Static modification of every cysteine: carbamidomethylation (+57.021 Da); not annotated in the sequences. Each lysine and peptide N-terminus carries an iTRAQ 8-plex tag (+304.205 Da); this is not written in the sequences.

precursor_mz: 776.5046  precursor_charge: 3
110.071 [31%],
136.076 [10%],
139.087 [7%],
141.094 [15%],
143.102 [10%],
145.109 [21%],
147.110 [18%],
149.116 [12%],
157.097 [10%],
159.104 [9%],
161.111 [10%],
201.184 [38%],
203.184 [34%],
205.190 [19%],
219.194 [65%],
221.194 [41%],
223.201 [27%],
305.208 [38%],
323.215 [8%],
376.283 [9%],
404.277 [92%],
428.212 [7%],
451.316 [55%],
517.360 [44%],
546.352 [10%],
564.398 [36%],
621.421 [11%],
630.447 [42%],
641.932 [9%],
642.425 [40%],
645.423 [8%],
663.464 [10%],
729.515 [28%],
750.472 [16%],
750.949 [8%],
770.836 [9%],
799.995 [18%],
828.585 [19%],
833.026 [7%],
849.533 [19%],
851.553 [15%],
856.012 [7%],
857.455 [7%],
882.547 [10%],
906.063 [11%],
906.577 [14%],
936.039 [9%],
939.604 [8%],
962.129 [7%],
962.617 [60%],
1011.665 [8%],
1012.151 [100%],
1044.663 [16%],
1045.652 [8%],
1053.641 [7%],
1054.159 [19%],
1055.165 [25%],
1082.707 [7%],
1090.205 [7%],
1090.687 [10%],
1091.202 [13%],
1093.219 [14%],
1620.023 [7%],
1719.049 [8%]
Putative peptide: VLLVVTDKTSVLK 99%
Molecular formula: C86[13C]21H191N24[15N]3O28; Calculated mass: 2326.4967 Da; From protein: Large ribosomal subunit protein uL4c (rpl4, A0T0H9); Protein positions: 159-171; Organism: Phaeodactylum tricornutum; Stretches of unproven order: T6-D7, T9-S10
Marked peaks: [(451.316, "y1"), (564.398, "y2"), (663.464, "y3"), (851.553, "y5"), (642.425, "y6++"), (750.472, "y8++"), (799.995, "y9++"), (849.533, "y10++"), (906.063, "y11++"), (962.617, "y12++"), (404.277, "b1"), (517.360, "b2"), (630.447, "b3"), (729.515, "b4"), (828.585, "b5"), (1044.663, "b7"), (833.026, "b10++"), (882.547, "b11++"), (376.283, "a1"), (770.836, "precursor-NH3+++")]

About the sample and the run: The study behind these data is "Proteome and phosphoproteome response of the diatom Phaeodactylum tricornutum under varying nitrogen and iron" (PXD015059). Sample origin: Phaeodactylum tricornutum. The sample: material: cells. The digest was prepared with trypsin. MS/MS acquired on LTQ Orbitrap Velos.